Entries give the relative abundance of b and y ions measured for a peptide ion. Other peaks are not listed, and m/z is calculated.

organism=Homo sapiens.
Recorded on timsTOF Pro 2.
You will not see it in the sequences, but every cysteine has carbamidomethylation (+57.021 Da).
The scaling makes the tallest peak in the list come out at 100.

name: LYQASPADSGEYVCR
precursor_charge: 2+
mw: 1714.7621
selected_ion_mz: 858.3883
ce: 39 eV
x: [277.155, 335.150, 405.213, 434.218, 476.250, 563.282, 597.281, 660.335, 731.372, 783.345, 870.377, 985.404, 1056.442, 1153.494, 1240.526, 1311.563, 1439.622]
h: [37, 34, 26, 6, 33, 40, 38, 6, 11, 27, 34, 26, 6, 100, 26, 43, 11]
ann: ["b2", "y2", "b3", "y3", "b4", "b5", "y4", "b6", "b7", "y6", "y7", "y8", "y9", "y10", "y11", "y12", "y13"]

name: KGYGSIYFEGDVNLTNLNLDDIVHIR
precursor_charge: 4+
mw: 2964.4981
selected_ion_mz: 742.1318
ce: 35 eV
x: [288.203, 349.187, 406.208, 425.262, 434.238, 458.732, 490.780, 493.241, 523.253, 524.330, 547.801, 604.343, 606.325, 609.277, 637.414, 661.365, 711.889, 752.441, 768.431, 769.388, 772.375, 825.452, 867.468, 916.456, 961.010, 980.552, 1045.499, 1094.595, 1102.520, 1207.679, 1217.547, 1316.616, 1321.722, 1422.770, 1430.659]
h: [56, 24, 50, 28, 30, 43, 23, 42, 38, 13, 28, 49, 53, 30, 49, 44, 60, 14, 86, 66, 100, 34, 50, 26, 46, 11, 27, 37, 24, 12, 56, 36, 32, 27, 11]
ann: ["y2", "b3", "b4", "y3", "y7 2+", "b8 2+", "y8 2+", "b5", "b9 2+", "y4", "y9 2+", "y10 2+", "b6", "b11 2+", "y5", "y11 2+", "y12 2+", "y6", "y13 2+", "b7", "b14 2+", "y14 2+", "y7", "b8", "y17 2+", "y8", "b9", "y9", "b10", "y10", "b11", "b12", "y11", "y12", "b13"]

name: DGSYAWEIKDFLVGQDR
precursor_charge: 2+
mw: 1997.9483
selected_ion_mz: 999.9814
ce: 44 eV
x: [260.088, 475.226, 494.188, 574.294, 680.267, 809.310, 834.447, 922.394, 949.474, 1077.569, 1165.516, 1190.653, 1319.695, 1425.668, 1576.812]
h: [66, 70, 100, 41, 23, 54, 71, 18, 36, 39, 59, 50, 54, 18, 18]
ann: ["b3", "y4", "b5", "y5", "b6", "b7", "y7", "b8", "y8", "y9", "b10", "y10", "y11", "b12", "y13"]